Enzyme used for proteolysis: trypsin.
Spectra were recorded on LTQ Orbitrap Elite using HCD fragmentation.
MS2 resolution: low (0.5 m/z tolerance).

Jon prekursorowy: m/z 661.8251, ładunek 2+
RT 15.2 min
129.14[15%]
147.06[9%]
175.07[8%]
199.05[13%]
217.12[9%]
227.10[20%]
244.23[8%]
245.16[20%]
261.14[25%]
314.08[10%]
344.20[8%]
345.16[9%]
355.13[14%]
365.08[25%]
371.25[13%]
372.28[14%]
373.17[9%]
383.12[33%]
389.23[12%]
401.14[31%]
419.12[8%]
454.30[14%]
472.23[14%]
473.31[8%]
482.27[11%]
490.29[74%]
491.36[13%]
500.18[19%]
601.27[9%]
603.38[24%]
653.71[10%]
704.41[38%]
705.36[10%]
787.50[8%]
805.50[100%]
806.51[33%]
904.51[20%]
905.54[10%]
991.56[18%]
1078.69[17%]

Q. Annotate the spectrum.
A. 147.06 -> y1 +K | 261.14 -> y2 +N | 389.23 -> y3 +Q | 490.29 -> y4 +T | 603.38 -> y5 +I | 704.41 -> y6 +T | 805.50 -> y7 +T | 904.51 -> y8 +V | 991.56 -> y9 +S | 1078.69 -> y10 +S | 245.16 -> b2 +ED | 419.12 -> b4 +SS | 129.14 -> y1-H2O | 244.23 -> y2-NH3 | 371.25 -> y3-H2O | 372.28 -> y3-NH3 | 472.23 -> y4-H2O | 787.50 -> y7-H2O | 227.10 -> b2-H2O | 314.08 -> b3-H2O | 401.14 -> b4-H2O | 500.18 -> b5-H2O | 601.27 -> b6-H2O | 217.12 -> a2 | 491.36 -> y4 isotope | 705.36 -> y6 isotope | 806.51 -> y7 isotope | 905.54 -> y8 isotope

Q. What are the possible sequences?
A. EDSSVTTITQNK (99%)

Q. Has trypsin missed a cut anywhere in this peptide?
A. Missed sites: 0.

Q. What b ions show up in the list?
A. b2 and b4.

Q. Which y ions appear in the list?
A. y1, y2, y3, y4, y5, y6, y7, y8, y9 and y10.